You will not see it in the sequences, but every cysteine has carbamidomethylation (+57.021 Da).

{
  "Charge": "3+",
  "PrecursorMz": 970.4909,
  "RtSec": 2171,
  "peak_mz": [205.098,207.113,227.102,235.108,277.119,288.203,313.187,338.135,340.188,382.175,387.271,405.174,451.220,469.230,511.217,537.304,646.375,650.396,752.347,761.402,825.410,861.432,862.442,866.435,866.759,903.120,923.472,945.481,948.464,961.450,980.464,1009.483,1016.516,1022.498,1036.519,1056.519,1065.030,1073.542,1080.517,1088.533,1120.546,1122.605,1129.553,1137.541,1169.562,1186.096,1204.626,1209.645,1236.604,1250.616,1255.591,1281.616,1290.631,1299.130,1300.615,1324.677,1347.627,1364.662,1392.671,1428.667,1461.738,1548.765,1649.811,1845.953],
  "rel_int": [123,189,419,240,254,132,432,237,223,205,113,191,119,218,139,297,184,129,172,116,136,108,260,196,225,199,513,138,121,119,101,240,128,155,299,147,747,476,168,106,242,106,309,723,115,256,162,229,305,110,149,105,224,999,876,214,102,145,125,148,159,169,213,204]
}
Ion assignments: y24²⁺ 1299.130, y20²⁺ 1065.030, y17²⁺ 923.472, b3 313.187, internal PE 227.102, y21²⁺ 1129.553, y19²⁺ 1036.519, y4 537.304, y22²⁺ 1186.096, y21-H2O²⁺ 1120.546, y11 1209.645, y24-NH3²⁺ 1290.631, internal PEL 340.188, internal PELE 469.230, y12 1324.677, y15 1649.811, y16-NH3²⁺ 866.435, y14 1548.765, y13 1461.738, y20-NH3²⁺ 1056.519, y15²⁺ 825.410, y23²⁺ 1250.616
Candidate peptides:
* AIQPELEGPEPVTSHDSSTNGLINYIK (0.99)
Elemental formula: C127H201N33O45
Theoretical neutral mass: 2908.4454 Da
Precursor error: +1.9 ppm
Cleavages seen: 13 of 26
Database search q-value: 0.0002
Residues whose order the peaks leave open: A1-Q3, P9-E10, P11-V12, S17-I23, N24-K27

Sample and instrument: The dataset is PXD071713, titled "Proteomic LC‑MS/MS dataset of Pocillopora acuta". The specimen is from Pocillopora acuta. Sample details: material: whole larvae (pool of 10); time: stage 4 settler. Digestion enzyme: trypsin. Spectra were recorded on Q Exactive HF using HCD fragmentation.